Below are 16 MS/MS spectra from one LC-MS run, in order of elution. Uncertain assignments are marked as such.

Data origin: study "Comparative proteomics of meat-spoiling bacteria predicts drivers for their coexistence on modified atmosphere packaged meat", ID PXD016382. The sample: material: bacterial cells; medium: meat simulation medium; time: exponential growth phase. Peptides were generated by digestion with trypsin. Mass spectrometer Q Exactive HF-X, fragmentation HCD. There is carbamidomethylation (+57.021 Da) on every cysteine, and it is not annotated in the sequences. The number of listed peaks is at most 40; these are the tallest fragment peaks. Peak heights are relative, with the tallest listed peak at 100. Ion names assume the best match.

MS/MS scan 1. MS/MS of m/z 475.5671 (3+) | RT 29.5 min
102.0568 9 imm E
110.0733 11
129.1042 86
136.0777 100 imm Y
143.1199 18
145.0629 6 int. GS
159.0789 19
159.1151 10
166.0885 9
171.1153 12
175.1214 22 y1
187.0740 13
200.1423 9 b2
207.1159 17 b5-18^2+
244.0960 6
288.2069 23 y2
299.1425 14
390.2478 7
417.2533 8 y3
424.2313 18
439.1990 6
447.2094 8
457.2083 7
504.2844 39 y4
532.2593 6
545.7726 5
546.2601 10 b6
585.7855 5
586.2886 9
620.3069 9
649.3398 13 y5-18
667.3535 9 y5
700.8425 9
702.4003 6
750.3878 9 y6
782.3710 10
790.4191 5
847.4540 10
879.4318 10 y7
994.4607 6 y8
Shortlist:
- AKGSSDET[Dehydrated]YSELR [0.80]
- AKGSSDE[Dehydrated]TYSELR [0.05]
Precursor neutral mass: 1423.679 Da

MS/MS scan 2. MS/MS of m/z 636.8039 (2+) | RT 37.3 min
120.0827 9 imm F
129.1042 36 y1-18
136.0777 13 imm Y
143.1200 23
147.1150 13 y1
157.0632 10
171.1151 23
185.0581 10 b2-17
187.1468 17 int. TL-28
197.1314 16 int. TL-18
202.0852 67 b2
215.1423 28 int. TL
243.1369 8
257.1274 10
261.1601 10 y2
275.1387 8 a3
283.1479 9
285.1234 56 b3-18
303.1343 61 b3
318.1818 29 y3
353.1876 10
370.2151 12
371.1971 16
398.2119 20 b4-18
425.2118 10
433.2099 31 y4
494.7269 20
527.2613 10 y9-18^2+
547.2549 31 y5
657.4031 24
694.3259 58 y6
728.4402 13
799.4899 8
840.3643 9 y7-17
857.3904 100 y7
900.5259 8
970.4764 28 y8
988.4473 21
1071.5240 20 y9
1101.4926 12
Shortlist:
- SNTLYFNN[Deamidated]GNK [0.98]
Taxon: Brochothrix thermosphacta
Precursor neutral mass: 1271.593 Da
Order not shown by the fragments: S1-N2

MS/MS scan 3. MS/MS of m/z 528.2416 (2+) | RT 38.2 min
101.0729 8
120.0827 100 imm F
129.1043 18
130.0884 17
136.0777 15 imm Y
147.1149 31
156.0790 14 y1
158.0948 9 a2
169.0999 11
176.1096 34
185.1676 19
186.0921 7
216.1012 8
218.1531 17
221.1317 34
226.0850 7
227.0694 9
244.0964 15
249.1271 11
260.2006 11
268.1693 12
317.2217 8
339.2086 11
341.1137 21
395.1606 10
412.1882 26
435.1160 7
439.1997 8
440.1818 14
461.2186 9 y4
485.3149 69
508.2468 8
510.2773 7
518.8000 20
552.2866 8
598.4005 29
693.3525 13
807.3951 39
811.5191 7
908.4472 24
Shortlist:
- NAM[Oxidation]YVFSAH [0.35]
Precursor neutral mass: 1054.469 Da

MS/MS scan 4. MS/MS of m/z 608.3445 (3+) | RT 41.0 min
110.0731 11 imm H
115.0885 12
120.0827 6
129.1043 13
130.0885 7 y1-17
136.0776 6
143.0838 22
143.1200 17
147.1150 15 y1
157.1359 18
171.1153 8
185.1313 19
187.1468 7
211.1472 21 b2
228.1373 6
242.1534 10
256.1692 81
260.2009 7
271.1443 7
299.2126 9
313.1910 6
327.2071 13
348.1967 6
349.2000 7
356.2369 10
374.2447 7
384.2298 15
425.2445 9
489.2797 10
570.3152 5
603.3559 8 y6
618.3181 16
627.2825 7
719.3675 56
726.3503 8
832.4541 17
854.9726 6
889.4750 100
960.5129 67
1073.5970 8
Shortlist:
- IPTVIHEQNSVAGLTNK picked at isotope +2 [0.45]
Precursor neutral mass: 1822.012 Da (M+2 peak)

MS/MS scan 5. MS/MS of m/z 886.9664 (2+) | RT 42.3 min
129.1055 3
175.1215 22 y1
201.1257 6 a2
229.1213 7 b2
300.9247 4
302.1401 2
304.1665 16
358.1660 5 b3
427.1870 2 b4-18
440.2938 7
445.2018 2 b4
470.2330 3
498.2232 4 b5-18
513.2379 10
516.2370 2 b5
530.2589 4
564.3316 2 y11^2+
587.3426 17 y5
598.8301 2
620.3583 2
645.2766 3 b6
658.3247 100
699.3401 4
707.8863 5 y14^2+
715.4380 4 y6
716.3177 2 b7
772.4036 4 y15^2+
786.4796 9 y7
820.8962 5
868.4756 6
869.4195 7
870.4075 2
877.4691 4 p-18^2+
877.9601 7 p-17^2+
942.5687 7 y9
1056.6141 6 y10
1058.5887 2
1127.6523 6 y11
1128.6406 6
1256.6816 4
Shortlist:
- DLESAEANGVAKPMLAR picked at isotope +1 [0.99]
Taxon: Brochothrix thermosphacta
Precursor neutral mass: 1771.918 Da (M+1 peak)
Order not shown by the fragments: D1-L2, G9-V10, P13-A16

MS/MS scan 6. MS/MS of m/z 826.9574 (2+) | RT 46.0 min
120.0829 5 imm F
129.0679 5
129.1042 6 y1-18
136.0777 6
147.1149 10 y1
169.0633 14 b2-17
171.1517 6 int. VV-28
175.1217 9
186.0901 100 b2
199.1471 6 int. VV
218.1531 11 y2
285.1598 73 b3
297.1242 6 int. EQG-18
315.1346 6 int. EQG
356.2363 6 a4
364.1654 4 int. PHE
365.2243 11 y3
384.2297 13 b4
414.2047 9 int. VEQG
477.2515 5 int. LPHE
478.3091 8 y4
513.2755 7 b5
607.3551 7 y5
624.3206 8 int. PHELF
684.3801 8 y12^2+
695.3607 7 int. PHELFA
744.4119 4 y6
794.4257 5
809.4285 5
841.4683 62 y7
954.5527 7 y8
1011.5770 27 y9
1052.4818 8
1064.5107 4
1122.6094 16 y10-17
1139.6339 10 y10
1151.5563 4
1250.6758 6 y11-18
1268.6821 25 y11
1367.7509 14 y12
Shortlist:
- GQVVEQGLPHELFAK picked at isotope +1 [0.99]
Precursor neutral mass: 1651.900 Da (M+1 peak)
Order not shown by the fragments: G1-Q2

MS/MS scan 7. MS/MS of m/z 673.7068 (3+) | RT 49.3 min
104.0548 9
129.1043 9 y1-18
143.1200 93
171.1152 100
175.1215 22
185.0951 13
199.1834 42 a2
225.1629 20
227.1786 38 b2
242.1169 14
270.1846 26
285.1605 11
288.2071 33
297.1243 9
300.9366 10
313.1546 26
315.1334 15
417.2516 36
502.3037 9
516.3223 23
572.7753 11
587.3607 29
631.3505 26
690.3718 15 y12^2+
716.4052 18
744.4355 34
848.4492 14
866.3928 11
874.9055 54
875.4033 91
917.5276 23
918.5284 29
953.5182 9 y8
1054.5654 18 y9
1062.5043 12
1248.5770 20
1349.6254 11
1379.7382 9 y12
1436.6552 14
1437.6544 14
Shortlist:
- LLVAQDPEVTGQIEEHIK [0.60]
Precursor neutral mass: 2018.099 Da

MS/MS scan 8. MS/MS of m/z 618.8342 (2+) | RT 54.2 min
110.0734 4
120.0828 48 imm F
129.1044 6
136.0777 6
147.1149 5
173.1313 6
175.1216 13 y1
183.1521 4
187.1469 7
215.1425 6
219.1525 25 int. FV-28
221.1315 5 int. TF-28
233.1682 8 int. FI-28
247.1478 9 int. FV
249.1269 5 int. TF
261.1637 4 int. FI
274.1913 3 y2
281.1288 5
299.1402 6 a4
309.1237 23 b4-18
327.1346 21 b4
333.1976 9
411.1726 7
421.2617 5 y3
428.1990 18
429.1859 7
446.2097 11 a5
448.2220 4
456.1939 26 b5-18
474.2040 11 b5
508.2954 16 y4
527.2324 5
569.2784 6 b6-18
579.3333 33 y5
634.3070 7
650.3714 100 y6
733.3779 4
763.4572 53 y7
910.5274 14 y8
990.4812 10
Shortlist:
- N[Ammonia-loss]GATFIAASFVR [0.70]
Precursor neutral mass: 1235.654 Da

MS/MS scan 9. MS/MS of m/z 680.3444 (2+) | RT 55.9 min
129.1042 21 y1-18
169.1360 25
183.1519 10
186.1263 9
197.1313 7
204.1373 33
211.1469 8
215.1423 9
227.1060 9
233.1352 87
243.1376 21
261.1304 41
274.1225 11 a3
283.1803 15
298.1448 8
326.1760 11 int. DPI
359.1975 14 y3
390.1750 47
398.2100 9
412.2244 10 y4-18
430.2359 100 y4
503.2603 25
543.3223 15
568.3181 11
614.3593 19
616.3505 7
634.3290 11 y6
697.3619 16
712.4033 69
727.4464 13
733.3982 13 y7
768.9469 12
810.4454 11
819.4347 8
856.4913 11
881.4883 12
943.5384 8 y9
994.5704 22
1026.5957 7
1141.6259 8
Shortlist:
- D[Dehydrated]GFDPIVGFAPDK [0.20]
- DGFD[Dehydrated]PIVGFAPDK [0.20]
Precursor neutral mass: 1358.674 Da

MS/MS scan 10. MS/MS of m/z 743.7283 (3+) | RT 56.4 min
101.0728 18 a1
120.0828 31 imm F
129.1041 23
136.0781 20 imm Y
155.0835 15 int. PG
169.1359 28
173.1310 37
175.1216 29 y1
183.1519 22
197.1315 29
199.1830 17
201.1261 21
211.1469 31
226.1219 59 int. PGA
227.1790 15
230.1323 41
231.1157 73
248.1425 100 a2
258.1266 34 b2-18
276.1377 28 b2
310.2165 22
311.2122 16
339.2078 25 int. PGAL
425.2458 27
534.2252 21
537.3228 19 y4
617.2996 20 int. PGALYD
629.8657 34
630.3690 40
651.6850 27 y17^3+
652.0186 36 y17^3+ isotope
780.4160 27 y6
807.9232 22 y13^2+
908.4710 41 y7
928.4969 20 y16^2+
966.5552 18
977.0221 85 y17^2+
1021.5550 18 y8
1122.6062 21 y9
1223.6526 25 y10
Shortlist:
- QFPGALYDLTTLQQDAYKR picked at isotope +1 [0.99]
Taxon: Brochothrix thermosphacta
Precursor neutral mass: 2228.163 Da (M+1 peak)
Order not shown by the fragments: Q1-F2, G4-L6, Y7-L9, Q14-D15, A16-K18

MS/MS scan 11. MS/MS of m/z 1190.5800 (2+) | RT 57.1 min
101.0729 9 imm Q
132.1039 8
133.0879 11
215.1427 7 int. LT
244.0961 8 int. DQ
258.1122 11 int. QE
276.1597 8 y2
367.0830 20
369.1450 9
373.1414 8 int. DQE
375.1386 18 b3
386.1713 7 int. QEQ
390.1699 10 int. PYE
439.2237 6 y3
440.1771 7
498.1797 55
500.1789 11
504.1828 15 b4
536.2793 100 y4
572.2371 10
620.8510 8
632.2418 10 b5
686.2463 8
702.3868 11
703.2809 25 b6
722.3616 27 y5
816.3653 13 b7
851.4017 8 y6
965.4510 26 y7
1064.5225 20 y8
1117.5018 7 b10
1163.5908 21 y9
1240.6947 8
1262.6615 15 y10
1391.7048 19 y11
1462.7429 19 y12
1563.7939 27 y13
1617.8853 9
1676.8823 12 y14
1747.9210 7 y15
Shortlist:
- MDQEQALTAEVVVNEWPYEK picked at isotope +1 [0.99]
Taxon: Brochothrix thermosphacta
Precursor neutral mass: 2379.145 Da (M+1 peak)
Order not shown by the fragments: M1-Q3, E19-K20

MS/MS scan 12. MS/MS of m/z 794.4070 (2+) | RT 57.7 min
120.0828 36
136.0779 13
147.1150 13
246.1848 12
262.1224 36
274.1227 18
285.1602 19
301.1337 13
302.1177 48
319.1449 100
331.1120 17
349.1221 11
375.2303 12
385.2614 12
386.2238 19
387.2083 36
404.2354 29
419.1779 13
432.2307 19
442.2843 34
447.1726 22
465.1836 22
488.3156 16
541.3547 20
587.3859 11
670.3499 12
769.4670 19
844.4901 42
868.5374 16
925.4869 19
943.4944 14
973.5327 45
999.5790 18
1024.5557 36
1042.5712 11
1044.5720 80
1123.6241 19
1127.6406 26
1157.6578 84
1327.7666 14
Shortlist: unassigned
Precursor neutral mass: 1586.799 Da

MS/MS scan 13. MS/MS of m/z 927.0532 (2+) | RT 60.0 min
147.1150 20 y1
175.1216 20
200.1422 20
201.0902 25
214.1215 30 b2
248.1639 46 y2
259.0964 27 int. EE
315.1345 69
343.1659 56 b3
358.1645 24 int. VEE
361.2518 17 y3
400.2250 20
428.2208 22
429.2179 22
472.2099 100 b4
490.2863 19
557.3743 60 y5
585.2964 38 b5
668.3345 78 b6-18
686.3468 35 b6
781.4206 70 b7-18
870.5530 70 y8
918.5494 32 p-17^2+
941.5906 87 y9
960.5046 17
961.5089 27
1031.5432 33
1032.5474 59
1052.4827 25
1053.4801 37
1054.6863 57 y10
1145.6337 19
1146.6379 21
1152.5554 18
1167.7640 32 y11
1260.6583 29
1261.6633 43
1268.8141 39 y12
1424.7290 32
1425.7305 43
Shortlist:
- [Carbamyl]-AVEELTLIAGQKPVITK [0.90]
Taxon: Brochothrix thermosphacta
Precursor neutral mass: 1852.092 Da
Order not shown by the fragments: A1-V2, G10-K12, P13-V14

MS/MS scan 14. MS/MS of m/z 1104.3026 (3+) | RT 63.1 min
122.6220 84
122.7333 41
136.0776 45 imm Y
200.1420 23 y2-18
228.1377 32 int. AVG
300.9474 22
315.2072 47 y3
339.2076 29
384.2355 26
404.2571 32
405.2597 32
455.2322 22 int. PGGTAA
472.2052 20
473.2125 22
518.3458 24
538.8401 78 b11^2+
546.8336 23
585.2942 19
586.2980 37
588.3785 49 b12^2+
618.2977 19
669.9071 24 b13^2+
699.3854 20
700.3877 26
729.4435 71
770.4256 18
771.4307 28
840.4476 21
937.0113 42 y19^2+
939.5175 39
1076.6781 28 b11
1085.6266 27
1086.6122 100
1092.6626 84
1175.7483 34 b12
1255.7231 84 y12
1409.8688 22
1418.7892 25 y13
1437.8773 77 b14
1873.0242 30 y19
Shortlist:
- GQLIRPIAAVGVYVPGGTAAYPSSVLMNVLPAK picked at isotope +1 [0.60]
Precursor neutral mass: 3309.886 Da (M+1 peak)

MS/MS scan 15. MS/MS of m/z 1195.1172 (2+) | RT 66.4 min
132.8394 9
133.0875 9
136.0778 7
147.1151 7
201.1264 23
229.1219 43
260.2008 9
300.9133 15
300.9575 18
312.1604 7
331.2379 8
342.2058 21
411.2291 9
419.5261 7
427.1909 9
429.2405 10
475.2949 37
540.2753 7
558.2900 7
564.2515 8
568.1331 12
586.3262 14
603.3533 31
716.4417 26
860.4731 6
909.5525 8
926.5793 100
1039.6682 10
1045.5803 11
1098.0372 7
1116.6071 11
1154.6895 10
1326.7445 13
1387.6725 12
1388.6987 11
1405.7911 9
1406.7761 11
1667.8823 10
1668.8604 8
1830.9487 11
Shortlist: not identified
Precursor neutral mass: 2388.220 Da

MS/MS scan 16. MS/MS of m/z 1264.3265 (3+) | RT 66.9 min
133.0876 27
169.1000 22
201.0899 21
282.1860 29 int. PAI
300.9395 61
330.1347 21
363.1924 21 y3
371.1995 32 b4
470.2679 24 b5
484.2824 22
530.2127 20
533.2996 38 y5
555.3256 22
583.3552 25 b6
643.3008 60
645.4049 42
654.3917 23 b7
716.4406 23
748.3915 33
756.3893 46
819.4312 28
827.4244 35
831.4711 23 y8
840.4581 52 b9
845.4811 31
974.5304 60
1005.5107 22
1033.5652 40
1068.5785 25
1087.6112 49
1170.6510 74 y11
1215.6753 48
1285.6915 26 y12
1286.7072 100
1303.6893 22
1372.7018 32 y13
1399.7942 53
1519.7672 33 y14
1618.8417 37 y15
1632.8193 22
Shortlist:
- VAAEVIAGEPSEVDYIVM[Oxidation]PAIVFSDPEIAQVGLSEK picked at isotope +2 [0.85]
Taxon: Brochothrix thermosphacta
Precursor neutral mass: 3789.958 Da (M+2 peak)
Order not shown by the fragments: V1-E4, G8-E9, P10-I21, P26-I28, A29-V31, G32-L33, S34-K36